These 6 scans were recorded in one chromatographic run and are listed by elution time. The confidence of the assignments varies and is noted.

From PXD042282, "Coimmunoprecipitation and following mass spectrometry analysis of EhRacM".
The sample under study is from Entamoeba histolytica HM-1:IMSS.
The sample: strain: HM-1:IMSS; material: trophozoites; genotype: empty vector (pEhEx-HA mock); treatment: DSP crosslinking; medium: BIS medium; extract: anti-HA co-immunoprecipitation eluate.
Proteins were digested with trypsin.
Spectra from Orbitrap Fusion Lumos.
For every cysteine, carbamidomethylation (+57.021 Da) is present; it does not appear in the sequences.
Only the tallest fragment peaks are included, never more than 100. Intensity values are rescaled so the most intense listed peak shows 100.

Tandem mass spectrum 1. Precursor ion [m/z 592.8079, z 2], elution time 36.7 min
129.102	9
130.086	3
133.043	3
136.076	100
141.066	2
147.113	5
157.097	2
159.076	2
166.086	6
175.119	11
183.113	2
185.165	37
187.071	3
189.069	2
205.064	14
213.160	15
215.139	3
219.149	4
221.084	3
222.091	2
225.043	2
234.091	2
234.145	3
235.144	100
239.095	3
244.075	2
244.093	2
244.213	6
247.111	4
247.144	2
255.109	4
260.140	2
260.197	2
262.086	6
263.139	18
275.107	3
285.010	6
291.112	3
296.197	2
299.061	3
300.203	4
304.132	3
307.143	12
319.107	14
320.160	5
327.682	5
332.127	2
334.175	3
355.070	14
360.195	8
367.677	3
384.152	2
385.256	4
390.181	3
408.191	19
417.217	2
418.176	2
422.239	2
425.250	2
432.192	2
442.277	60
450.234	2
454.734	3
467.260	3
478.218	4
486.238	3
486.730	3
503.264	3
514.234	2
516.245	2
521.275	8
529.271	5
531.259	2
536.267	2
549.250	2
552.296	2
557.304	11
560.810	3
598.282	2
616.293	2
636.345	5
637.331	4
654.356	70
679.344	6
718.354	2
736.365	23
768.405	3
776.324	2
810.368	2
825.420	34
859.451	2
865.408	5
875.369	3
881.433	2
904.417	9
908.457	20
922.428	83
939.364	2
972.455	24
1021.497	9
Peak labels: 175.119 -> y1 | 385.256 -> y3 | 442.277 -> y4 | 557.304 -> y5 | 654.356 -> y6 | 327.682 -> y6++ | 768.405 -> y7 | 825.420 -> y8 | 972.455 -> y9 | 486.730 -> y9++ | 536.267 -> y10++ | 213.160 -> b2 | 360.195 -> b3 | 417.217 -> b4 | 531.259 -> b5 | 425.250 -> y4-NH3 | 637.331 -> y6-NH3 | 908.457 -> y9-CH4SO | 454.734 -> y9-CH4SO++ | 478.218 -> y9-NH3++ | 296.197 -> b3-CH4SO | 467.260 -> b5-CH4SO | 514.234 -> b5-NH3 | 679.344 -> b7-CH4SO | 736.365 -> b8-CH4SO | 185.165 -> a2 | 503.264 -> a5 | 560.810 -> precursor-CH4SO++ | 304.132 -> internal VM(ox)G | 319.107 -> internal M(ox)GN | 384.152 -> internal GNPN(deam) | 418.176 -> internal VM(ox)GN
Suggested sequence: LVM(ox)GNPN(deam)GPIR
Assignment confidence: secure
PTMs: oxidation on M3 and deamidation on N7
Elemental formula: C50H85N15O16S
Bond coverage: 9 of 10

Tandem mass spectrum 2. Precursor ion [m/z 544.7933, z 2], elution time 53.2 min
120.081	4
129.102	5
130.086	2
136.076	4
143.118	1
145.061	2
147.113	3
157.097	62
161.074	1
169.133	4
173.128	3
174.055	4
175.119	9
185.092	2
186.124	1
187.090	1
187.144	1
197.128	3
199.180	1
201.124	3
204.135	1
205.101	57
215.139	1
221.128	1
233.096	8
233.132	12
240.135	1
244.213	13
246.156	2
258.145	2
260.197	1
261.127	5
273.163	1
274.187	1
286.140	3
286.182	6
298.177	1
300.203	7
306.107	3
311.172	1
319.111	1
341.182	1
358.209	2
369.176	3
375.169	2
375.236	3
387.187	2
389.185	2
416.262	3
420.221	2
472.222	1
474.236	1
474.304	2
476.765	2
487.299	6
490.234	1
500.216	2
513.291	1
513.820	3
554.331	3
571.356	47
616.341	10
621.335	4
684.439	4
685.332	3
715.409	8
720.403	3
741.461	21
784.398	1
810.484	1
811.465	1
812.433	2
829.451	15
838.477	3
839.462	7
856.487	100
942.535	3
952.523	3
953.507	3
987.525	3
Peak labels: 175.119 -> y1 | 274.187 -> y2 | 375.236 -> y3 | 474.304 -> y4 | 571.356 -> y5 | 286.182 -> y5++ | 684.439 -> y6 | 741.461 -> y7 | 856.487 -> y8 | 987.525 -> y9 | 233.096 -> b2 | 358.209 -> y3-NH3 | 554.331 -> y5-NH3 | 838.477 -> y8-H2O | 839.462 -> y8-NH3 | 500.216 -> b5-H2O | 205.101 -> a2 | 169.133 -> internal PV-CO | 173.128 -> internal VT-CO | 197.128 -> internal PV | 201.124 -> internal VT | 286.140 -> internal N(deam)GL | 298.177 -> internal PVT
Suggested sequence: TMN(deam)GLPVTVR
Assignment confidence: secure
PTMs: deamidation on N3
Elemental formula: C46H81N13O15S
Bond coverage: 9 of 9

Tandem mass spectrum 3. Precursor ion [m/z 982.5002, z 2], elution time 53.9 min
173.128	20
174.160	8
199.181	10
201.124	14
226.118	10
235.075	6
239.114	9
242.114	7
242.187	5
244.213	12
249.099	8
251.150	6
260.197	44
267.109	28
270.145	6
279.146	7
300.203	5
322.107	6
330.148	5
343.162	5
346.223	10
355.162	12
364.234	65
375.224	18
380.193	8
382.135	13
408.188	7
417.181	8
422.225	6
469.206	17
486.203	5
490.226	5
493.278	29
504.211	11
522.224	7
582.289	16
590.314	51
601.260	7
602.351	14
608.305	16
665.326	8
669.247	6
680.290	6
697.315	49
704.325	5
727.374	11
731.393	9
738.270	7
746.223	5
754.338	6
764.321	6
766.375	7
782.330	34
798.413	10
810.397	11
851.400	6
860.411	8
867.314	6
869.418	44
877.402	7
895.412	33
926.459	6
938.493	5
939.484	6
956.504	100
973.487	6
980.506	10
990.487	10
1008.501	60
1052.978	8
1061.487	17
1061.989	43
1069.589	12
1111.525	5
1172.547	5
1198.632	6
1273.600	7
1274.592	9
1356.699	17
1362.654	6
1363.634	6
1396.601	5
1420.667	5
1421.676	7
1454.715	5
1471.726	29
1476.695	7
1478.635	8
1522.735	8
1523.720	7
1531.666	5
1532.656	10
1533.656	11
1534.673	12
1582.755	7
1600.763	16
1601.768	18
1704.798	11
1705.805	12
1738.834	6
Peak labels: 260.197 -> y2 | 375.224 -> y3 | 602.351 -> y5 | 731.393 -> y6 | 956.504 -> y8 | 1069.589 -> y9 | 1198.632 -> y10 | 1356.699 -> y12 | 1471.726 -> y13 | 1600.763 -> y14 | 869.418 -> y15++ | 364.234 -> b3 | 493.278 -> b4 | 608.305 -> b5 | 665.326 -> b6 | 766.375 -> b7 | 895.412 -> b8 | 1008.501 -> b9 | 1362.654 -> b12 | 1476.695 -> b13 | 1704.798 -> b15 | 242.187 -> y2-H2O | 938.493 -> y8-H2O | 939.484 -> y8-NH3 | 1582.755 -> y14-H2O | 860.411 -> y15-H2O++ | 346.223 -> b3-H2O | 877.402 -> b8-H2O | 990.487 -> b9-H2O | 199.181 -> a2 | 980.506 -> a9 | 226.118 -> internal PQ | 239.114 -> internal HE-CO | 249.099 -> internal HE-H2O | 251.150 -> internal IH | 267.109 -> internal HE | 343.162 -> internal NID | 355.162 -> internal PQE | 380.193 -> internal IHE | 382.135 -> internal HEN(deam) | 469.206 -> internal PQEN | 582.289 -> internal PQENI | 697.315 -> internal PQENID | 1601.768 -> y14 isotope | 1705.805 -> b15 isotope
Suggested sequence: IIHEN(deam)GTEIPQENIDIK
Assignment confidence: secure
PTMs: deamidation on N5
Elemental formula: C85H138N22O31
Bond coverage: 13 of 16

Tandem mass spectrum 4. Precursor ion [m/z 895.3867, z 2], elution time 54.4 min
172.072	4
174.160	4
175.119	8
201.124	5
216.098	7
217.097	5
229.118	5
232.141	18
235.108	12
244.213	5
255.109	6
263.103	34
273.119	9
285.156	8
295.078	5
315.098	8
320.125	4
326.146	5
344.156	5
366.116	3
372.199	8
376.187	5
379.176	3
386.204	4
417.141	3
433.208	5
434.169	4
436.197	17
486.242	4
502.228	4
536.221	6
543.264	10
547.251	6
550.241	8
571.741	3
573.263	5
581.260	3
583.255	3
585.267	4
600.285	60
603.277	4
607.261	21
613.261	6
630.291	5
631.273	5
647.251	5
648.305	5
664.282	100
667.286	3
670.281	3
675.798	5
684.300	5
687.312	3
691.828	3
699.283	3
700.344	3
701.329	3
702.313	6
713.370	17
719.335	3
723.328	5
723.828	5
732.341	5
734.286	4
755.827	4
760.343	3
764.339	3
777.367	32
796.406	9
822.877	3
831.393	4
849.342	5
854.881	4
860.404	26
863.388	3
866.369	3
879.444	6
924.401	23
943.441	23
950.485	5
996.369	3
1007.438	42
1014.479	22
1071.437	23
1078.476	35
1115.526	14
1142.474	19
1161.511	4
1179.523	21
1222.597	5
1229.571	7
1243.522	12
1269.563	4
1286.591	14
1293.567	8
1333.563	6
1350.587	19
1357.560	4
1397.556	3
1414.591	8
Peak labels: 175.119 -> y1 | 232.141 -> y2 | 379.176 -> y3 | 436.197 -> y4 | 550.241 -> y5 | 607.261 -> y6 | 664.282 -> y7 | 777.367 -> y8 | 1071.437 -> y10 | 536.221 -> y10++ | 1142.474 -> y11 | 571.741 -> y11++ | 1243.522 -> y12 | 1357.560 -> y13 | 1414.591 -> y14 | 764.339 -> y15++ | 263.103 -> b2 | 376.187 -> b3 | 433.208 -> b4 | 547.251 -> b5 | 719.335 -> b7 | 372.199 -> y4-CH4SO | 486.242 -> y5-CH4SO | 543.264 -> y6-CH4SO | 600.285 -> y7-CH4SO | 647.251 -> y7-NH3 | 713.370 -> y8-CH4SO | 760.343 -> y8-NH3 | 1007.438 -> y10-CH4SO | 1078.476 -> y11-CH4SO | 1179.523 -> y12-CH4SO | 613.261 -> y12-H2O++ | 1293.567 -> y13-CH4SO | 670.281 -> y13-H2O++ | 1350.587 -> y14-CH4SO | 1397.556 -> y14-NH3 | 699.283 -> y14-NH3++ | 732.341 -> y15-CH4SO++ | 755.827 -> y15-NH3++ | 630.291 -> b6-H2O | 631.273 -> b6-NH3 | 701.329 -> b7-H2O | 702.313 -> b7-NH3 | 235.108 -> a2 | 863.388 -> precursor-CH4SO++ | 172.072 -> internal GN | 201.124 -> internal DI-CO | 216.098 -> internal NT | 229.118 -> internal DI | 255.109 -> internal GNT-H2O | 273.119 -> internal GNT | 285.156 -> internal IGN | 295.078 -> internal M(diox)M | 344.156 -> internal GNTA | 366.116 -> internal AM(diox)M | 386.204 -> internal IGNT
Suggested sequence: FDIGNTAM(diox)MIGGNGM(ox)GR
Assignment confidence: uncertain
Alternative assignments: FDIGNTAMM(diox)IGGNGM(ox)GR (uncertain)

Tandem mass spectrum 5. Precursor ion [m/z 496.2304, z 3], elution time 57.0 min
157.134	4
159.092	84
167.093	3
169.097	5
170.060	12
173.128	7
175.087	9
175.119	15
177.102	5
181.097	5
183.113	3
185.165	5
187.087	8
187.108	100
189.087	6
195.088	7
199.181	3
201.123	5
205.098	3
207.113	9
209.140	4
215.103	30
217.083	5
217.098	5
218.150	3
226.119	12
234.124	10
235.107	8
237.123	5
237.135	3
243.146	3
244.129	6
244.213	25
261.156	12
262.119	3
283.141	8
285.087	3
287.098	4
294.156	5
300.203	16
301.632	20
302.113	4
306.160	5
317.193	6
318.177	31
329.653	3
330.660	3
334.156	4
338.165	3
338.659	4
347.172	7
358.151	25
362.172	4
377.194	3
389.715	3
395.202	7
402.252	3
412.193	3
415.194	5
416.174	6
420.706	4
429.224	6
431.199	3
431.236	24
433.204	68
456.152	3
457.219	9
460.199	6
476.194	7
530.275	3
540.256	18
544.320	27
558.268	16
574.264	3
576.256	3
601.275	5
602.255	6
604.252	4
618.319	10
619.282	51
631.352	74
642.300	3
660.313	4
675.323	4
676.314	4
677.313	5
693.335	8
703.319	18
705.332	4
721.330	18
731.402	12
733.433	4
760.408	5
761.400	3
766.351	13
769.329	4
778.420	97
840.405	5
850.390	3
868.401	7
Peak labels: 261.156 -> y2 | 318.177 -> y3 | 433.204 -> y4 | 619.282 -> y5 | 766.351 -> y6 | 358.151 -> b3 | 457.219 -> b4 | 558.268 -> b5 | 721.330 -> b6 | 868.401 -> b7 | 243.146 -> y2-H2O | 244.129 -> y2-NH3 | 415.194 -> y4-H2O | 416.174 -> y4-NH3 | 602.255 -> y5-NH3 | 301.632 -> y5-NH3++ | 540.256 -> b5-H2O | 703.319 -> b6-H2O | 850.390 -> b7-H2O | 576.256 -> b9-H2O++ | 429.224 -> a4 | 530.275 -> a5 | 693.335 -> a6 | 840.405 -> a7 | 287.098 -> internal N(deam)GN | 294.156 -> internal GHV | 395.202 -> internal GHVT | 159.092 -> imm(W)
Suggested sequence: YGHVTYFWN(deam)GNK
Assignment confidence: secure
PTMs: deamidation on N9
Elemental formula: C71H91N17O19
Bond coverage: 8 of 11

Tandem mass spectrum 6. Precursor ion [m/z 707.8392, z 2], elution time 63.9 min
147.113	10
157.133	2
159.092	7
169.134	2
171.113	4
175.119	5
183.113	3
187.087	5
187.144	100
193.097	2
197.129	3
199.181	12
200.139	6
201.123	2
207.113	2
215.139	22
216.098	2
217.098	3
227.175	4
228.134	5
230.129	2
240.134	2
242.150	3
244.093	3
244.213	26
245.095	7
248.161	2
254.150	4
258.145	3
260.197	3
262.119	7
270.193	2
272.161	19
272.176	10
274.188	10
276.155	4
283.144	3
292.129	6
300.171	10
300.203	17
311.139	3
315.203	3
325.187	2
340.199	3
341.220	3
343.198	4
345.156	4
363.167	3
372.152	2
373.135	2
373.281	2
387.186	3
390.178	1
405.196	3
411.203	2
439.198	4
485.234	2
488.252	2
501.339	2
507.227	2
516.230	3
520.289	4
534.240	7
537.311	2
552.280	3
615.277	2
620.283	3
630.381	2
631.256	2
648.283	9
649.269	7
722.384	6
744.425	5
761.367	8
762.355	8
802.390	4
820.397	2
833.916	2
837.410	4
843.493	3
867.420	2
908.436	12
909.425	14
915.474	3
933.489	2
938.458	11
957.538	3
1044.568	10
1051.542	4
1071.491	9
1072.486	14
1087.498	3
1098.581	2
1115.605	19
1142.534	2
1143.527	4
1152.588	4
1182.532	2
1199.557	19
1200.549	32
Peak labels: 147.113 -> y1 | 276.155 -> y2 | 405.196 -> y3 | 534.240 -> y4 | 649.269 -> y5 | 762.355 -> y6 | 909.425 -> y7 | 1072.486 -> y8 | 1143.527 -> y9 | 1200.549 -> y10 | 215.139 -> b2 | 272.161 -> b3 | 343.198 -> b4 | 258.145 -> y2-H2O | 387.186 -> y3-H2O | 516.230 -> y4-H2O | 631.256 -> y5-H2O | 1182.532 -> y10-H2O | 197.129 -> b2-H2O | 254.150 -> b3-H2O | 325.187 -> b4-H2O | 488.252 -> b5-H2O | 187.144 -> a2 | 315.203 -> a4 | 171.113 -> internal LG | 242.150 -> internal LGA | 283.144 -> internal YF-CO | 292.129 -> internal GAY | 311.139 -> internal YF | 439.198 -> internal GAYF
Suggested sequence: TLGAYFIN(deam)EEEK
Assignment confidence: probable
PTMs: deamidation on N8
Elemental formula: C64H95N13O23
Bond coverage: 10 of 11